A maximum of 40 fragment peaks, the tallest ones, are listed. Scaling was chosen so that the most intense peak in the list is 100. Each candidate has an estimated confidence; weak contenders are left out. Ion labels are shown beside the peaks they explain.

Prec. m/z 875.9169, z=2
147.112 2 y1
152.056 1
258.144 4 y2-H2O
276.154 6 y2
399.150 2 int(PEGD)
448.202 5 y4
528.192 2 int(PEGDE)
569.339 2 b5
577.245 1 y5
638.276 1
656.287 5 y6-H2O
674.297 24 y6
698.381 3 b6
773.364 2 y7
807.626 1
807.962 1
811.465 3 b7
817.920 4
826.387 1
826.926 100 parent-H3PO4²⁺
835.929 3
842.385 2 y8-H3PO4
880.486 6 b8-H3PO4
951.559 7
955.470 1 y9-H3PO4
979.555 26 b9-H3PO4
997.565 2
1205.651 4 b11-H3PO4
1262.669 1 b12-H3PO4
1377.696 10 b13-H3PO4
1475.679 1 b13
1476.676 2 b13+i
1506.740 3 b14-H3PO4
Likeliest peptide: IALRDEIS[Phospho]VPEGDEK [99%]
Mods: phosphorylation on S8; Theoretical neutral mass: 1749.8186 Da; Bonds covered: 9 of 14; Order not shown by the fragments: I1-D5, G12-D13

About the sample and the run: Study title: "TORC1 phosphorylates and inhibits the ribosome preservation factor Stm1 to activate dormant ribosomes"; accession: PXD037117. The study's record names Saccharomyces cerevisiae and Homo sapiens. Sample conditions: extract: phosphopeptides (Fe(III)-IMAC enrichment). Recorded on Orbitrap Fusion Lumos.